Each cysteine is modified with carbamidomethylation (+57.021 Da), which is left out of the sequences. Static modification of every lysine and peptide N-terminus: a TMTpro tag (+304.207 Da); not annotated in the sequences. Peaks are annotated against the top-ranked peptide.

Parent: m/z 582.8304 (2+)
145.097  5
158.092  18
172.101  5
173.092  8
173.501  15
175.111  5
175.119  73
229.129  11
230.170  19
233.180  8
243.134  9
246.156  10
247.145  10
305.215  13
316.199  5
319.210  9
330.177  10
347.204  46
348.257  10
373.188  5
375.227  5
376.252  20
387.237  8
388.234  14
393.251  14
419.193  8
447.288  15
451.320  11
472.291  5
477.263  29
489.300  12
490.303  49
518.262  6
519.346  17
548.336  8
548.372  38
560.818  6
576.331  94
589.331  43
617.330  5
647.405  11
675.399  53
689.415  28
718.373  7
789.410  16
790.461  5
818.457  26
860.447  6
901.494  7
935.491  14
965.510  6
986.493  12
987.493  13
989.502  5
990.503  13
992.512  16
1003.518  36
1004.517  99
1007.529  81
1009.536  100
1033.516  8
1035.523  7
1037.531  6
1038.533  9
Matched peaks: 158.092: y1-NH3 | 175.119: y1 | 229.129: y2-NH3 | 246.156: y2 | 305.215: whole tag | 330.177: y3-NH3 | 347.204: y3 | 348.257: a1 | 376.252: b1 | 447.288: b2 | 548.336: a3 | 576.331: b3 | 589.331: y5 | 689.415: b4 | 718.373: y6 | 789.410: y7 | 790.461: a5 | 818.457: b5 | 901.494: b6-H2O
Leading candidate: AAELETAR (prob. 0.99)
Molecular formula: C43[13C]7H86N12[15N]2O17
Precursor mass error: -0.7 ppm
Intensity explained: 36%
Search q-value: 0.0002
Protein: F-box protein 41 (Fbxo41, A0A0G2K9A9)
Protein's organism: Rattus norvegicus
Neutral mass: 1163.646 Da
Order taken from the database: none

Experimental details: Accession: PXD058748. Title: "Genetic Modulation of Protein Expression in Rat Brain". The sample was taken from Rattus norvegicus. Sample details: material: whole brain. Proteolysis was carried out with trypsin. Which instrument and fragmentation? Orbitrap Fusion and HCD.